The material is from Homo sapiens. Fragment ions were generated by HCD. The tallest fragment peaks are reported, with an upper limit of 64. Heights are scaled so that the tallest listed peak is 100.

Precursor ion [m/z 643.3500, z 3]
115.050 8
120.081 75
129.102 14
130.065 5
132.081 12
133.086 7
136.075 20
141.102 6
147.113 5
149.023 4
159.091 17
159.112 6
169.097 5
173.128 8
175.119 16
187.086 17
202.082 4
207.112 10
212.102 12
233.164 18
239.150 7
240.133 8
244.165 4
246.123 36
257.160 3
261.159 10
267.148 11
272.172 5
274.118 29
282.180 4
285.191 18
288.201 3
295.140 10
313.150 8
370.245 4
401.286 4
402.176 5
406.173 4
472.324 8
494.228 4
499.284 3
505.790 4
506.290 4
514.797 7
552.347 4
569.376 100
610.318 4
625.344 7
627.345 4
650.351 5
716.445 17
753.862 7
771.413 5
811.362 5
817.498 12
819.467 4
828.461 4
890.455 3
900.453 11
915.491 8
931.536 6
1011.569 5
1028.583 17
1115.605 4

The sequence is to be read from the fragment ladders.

Precursor m/z 643.3500, charge 3+, neutral mass 1927.028 Da.

y fragments, read from the C-terminus, starting with one water and one proton (19.018):
y1 175.119: +156.101 = R
y2 288.201: +113.082 = L/I
y3 401.286: +113.085 = L/I
y4 472.324: +71.038 = A
y5 569.376: +97.052 = P
y6 716.445: +147.069 = F
y7 817.498: +101.053 = T
y8 931.536: +114.038 = N
y9 1028.583: +97.047 = P
End of the y ladder to MH+: 899.45 = residues left unassigned

From the N-terminus, the b series, with one proton (1.007) as its origin:
b2 274.118: +273.111 = a gap, perhaps C(+57.02) + L/I, or S + W
b3 402.176: +128.058 = Q
b 771.413: +369.237 = residues left unassigned
b 900.453: +129.040 = E

Reading, N- to C-terminus: {273.111}Q{369.237}EPNTFPALLR (unresolved stretches are given as masses). Any L could be I.

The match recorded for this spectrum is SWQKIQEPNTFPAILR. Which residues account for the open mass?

SW accounts for the 273.111 gap (calc. 273.111).
KIQ accounts for the 369.237 gap (calc. 369.238).
Its calculated mass is 1927.032 Da, and the precursor gives 1927.028.

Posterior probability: 0.99
Peak annotations: y1 at 175.119; y2 at 288.201; y3 at 401.286; y4 at 472.324; y5 at 569.376; y5^2 at 285.191; y6 at 716.445; y7 at 817.498; y8 at 931.536; y9 at 1028.583; y9^2 at 514.797; b2 at 274.118; b3 at 402.176; b6 at 771.413; b7 at 900.453; y5-NH3 at 552.347; y9-NH3 at 1011.569; y9-H2O^2 at 505.790; b5-H2O at 625.344; a2 at 246.123; int(PA-CO) at 141.102; int(PA) at 169.097; int(PN) at 212.102; int(QK) at 257.160; int(PAI) at 282.180; int(PNT-H2O) at 295.140; int(PNT) at 313.150; int(QKI) at 370.245; int(KIQE) at 499.284; imm(F) at 120.081; imm(W) at 159.091; y9-H2O^2 isotope at 506.290